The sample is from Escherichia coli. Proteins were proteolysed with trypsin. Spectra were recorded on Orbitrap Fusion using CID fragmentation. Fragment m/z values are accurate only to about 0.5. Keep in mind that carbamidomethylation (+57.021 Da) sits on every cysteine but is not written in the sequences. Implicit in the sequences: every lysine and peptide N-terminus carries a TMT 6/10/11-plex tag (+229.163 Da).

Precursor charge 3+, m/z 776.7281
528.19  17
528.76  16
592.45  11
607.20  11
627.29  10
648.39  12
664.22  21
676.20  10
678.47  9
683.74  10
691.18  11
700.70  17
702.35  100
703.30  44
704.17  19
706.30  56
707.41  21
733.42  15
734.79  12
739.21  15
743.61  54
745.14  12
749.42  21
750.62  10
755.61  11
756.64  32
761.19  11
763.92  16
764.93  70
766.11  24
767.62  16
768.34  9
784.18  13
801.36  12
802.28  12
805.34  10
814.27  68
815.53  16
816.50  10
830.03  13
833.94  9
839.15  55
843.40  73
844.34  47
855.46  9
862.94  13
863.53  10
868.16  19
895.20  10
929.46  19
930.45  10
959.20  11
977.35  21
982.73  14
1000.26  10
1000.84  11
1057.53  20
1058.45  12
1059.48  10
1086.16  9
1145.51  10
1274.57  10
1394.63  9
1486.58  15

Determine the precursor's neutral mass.
2327.162 Da, calculated as (m/z − 1.00728) × 3.

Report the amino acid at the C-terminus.
Arginine, symbol R.

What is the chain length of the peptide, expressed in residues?
18 amino acid residues.

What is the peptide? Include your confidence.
{"VFMVHPDQSEQVPGMIER": "99%"}

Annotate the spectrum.
* 592.45 = b(8)^2
* 607.20 = b(3)
* 700.70 = b(10)^2
* 702.35 = y(6)
* 703.30 = y(6) iso1
* 706.30 = b(4)
* 707.41 = b(4) iso1
* 743.61 = y(13)^2
* 801.36 = y(7)
* 814.27 = b(12)^2
* 843.40 = b(5)
* 844.34 = b(5) iso1
* 929.46 = y(8)
* 930.45 = y(8) iso1
* 1000.84 = y(17)^2
* 1145.51 = y(10)

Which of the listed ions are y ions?
y6, y7, y8, y10, y13 and y17.

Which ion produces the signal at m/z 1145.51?
You are looking at y(10) at m/z 1145.51, which corresponds to the last 10 residues (SEQVPGMIER), charge 1+.

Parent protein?
Small ribosomal subunit protein bS6 (rpsF, P0A4D1), residues 7 to 24.

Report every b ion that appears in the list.
b3, b4, b5, b8, b10 and b12.